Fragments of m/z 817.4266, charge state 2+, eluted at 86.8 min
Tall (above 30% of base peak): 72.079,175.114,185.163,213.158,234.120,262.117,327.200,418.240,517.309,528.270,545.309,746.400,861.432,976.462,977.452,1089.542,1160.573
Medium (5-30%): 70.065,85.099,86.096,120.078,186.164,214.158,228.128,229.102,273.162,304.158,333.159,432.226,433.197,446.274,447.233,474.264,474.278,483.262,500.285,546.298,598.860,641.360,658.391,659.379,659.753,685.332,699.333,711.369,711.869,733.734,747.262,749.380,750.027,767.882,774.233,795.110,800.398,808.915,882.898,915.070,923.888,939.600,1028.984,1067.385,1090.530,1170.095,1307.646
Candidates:
- VLNFAIDDSILEER | firm
PTMs: none; Calculated monoisotopic mass: 1632.8359 Da; Error: +1.7 ppm; Share of listed intensity explained: 62%; Bonds covered: 12 of 13; Measured neutral mass: 1632.839 Da; Residues the ladder does not order: E13-R14
Assignments:
72.079  imm. V
86.096  imm. L/I
120.078  imm. F
185.163  a2
186.164  a2 isotope
213.158  b2
214.158  b2 isotope
262.117  internal NF
304.158  y2
327.200  b3
433.197  y3
446.274  a4
474.278  b4
517.309  a5
528.270  y4-H2O
545.309  b5
546.298  y4
641.360  b6-NH3
658.391  b6
659.379  y5
746.400  y6
767.882  y13²⁺
808.915  precursor-NH3²⁺
861.432  y7
976.462  y8
1089.542  y9
1160.573  y10
1307.646  y11

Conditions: Sample origin: Morus alba. Sample conditions: material: suspension culture cells; extract: total protein, phenol extraction, tryptic digest. Proteins were digested with trypsin. Acquisition: CID on 6550 iFunnel Q-TOF LC/MS.